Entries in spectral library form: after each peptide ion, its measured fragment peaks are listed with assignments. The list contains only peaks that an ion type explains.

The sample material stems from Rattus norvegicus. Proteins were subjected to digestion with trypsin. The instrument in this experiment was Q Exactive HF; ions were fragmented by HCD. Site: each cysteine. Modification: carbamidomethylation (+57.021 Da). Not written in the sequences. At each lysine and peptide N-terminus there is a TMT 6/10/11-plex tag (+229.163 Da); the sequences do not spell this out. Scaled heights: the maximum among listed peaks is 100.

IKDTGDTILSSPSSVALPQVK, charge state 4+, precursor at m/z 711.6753
700.458 (100) <y4> / 376.276 (58) <y1> / 350.732 (35) <y4(2+)> / 786.456 (33) <b11-H2O(2+)> / 230.171 (29) <intact tag> /
708.432 (28) <b9(2+)> / 795.464 (26) <b11(2+)> / 651.889 (25) <b8(2+)> / 475.345 (23) <y2> / 922.018 (21) <b14-H2O(2+)> /
751.947 (20) <b10(2+)> / 226.119 (15) <int(PQ)> / 742.942 (15) <b10-H2O(2+)> / 595.346 (14) <b7(2+)> / 931.021 (10) <b14(2+)> /
343.253 (9) <b1> / 101.071 (8) <imm Q> / 544.824 (8) <b6(2+)> / 1016.077 (8) <b16(2+)> / 813.544 (7) <y5> /
187.109 (7) <int(SV)> / 185.092 (6) <int(SP)> / 586.344 (6) <b7-H2O(2+)>
Conf.: 0.99

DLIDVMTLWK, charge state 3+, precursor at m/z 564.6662
562.354 (100) <y2> / 376.275 (86) <y1> / 686.394 (68) <b4> / 230.170 (56) <intact tag> / 785.459 (44) <b5> /
159.092 (36) <imm W> / 104.053 (26) <imm M> / 999.540 (22) <b7-H2O> / 675.441 (19) <y3> / 776.492 (17) <y4> /
571.362 (15) <b3>
Conf.: 0.99